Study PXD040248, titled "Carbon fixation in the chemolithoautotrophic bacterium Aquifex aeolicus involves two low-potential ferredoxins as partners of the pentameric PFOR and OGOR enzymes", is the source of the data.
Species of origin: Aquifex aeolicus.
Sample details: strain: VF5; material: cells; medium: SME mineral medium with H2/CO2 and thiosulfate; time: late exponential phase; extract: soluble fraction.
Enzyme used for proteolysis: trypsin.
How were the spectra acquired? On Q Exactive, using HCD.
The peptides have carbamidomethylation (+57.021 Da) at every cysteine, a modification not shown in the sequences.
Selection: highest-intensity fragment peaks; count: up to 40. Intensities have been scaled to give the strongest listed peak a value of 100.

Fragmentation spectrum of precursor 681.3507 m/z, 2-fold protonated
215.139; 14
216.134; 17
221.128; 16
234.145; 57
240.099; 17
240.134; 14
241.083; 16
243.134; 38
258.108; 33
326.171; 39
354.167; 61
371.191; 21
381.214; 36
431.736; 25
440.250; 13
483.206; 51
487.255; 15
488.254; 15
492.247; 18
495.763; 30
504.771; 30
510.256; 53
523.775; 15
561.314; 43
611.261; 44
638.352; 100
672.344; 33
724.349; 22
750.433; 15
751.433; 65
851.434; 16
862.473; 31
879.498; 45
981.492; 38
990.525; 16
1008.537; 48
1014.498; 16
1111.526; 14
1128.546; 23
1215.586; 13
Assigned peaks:
234.145  y2 +SK
381.214  y3 +F
510.256  y4 +E
638.352  y5 +K
751.433  y6 +I
879.498  y7 +Q
440.250  y7(2+)
1008.537  y8 +E
504.771  y8(2+)
561.314  y9(2+) +I
241.083  b2 +(-17.03)-QE
354.167  b3 +I
483.206  b4 +E
611.261  b5 +Q
724.349  b6 +I
981.492  b8 +KE
1128.546  b9 +F
1215.586  b10 +S
216.134  y2-H2O
492.247  y4-H2O
862.473  y7-NH3
431.736  y7-NH3(2+)
990.525  y8-H2O
495.763  y8-H2O(2+)
1111.526  b9-NH3
326.171  a3
672.344  precursor-H2O(2+)
215.139  int EI-CO
240.099  int EQ-H2O
243.134  int EI
258.108  int EQ
371.191  int IEQ
Match: (-17.03)-QEIEQIKEFSK, 99%
Molecular formula: C61H96N14O21
Bond coverage: 9 of 10
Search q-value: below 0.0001
Protein's organism: Aquifex aeolicus